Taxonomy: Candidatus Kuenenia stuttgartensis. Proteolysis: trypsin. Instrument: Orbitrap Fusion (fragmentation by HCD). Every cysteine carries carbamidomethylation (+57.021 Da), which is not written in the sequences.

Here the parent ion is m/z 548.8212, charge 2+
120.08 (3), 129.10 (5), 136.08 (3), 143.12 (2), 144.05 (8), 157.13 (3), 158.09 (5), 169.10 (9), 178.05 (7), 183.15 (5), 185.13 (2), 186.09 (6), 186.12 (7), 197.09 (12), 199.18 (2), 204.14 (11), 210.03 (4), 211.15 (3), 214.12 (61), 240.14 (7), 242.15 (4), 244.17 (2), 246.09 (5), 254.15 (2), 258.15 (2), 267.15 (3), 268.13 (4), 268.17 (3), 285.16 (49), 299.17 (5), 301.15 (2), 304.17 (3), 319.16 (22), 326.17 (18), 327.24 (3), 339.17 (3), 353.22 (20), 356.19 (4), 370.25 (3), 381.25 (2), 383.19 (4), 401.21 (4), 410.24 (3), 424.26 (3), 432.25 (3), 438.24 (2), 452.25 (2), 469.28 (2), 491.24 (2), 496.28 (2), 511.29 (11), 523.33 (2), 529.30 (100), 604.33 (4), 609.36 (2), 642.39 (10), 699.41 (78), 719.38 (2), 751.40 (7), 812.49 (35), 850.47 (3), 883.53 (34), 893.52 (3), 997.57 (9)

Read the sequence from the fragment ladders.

Precursor m/z 548.8212 at 2+ works out to 1095.628 Da neutral mass.

Start at 19.018 (water plus a proton) and follow the y series from the C-terminus:
y2 204.14: +185.12 = possibly G + K (order not shown)
y3 319.16: +115.02 = D
y4 432.25: +113.09 = L/I
y5 529.30: +97.05 = P
y6 642.39: +113.09 = L/I
y7 699.41: +57.02 = G
y8 812.49: +113.08 = L/I
y9 883.53: +71.04 = A
y10 997.57: +114.04 = N
Remaining mass between the last y ion and MH+: 99.07 = V

The b ladder begins at 1.007 (a proton) and is read from the N-terminus:
b2 214.12: +213.11 = possibly G + R, or N + V (order not shown)
b3 285.16: +71.04 = A
b? 893.52: +608.36 = a stretch that the mass alone does not identify
From the final b ion to the full peptide (MH+, water subtracted): 185.10 = possibly G + K (order not shown)

So far the sequence reads VNALGLPLD[gap 185.12], with masses in place of the unread parts. L is written for L/I.

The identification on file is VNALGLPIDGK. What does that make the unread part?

GK weighs 185.116, for the gap of 185.12.
Peptide mass: 1095.629 Da (calculated).

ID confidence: firm, 99%
Identified fragments:
129.10 → y1-H2O
157.13 → int. AL-CO
158.09 → int. NA-CO
183.15 → int. LP-CO
185.13 → int. AL
186.09 → int. NA
186.12 → a2
197.09 → b2-NH3
204.14 → y2
211.15 → int. LP
214.12 → b2
242.15 → int. ALG
267.15 → b3-H2O
268.13 → b3-NH3
268.17 → int. GLP
285.16 → b3
299.17 → int. NAL
301.15 → y3-H2O
319.16 → y3
326.17 → int. PID
356.19 → int. NALG
381.25 → int. LGLP
383.19 → int. PIDG
432.25 → y4
438.24 → b5-NH3
511.29 → y5-H2O
529.30 → y5
642.39 → y6
699.41 → y7
812.49 → y8
883.53 → y9
893.52 → b9
997.57 → y10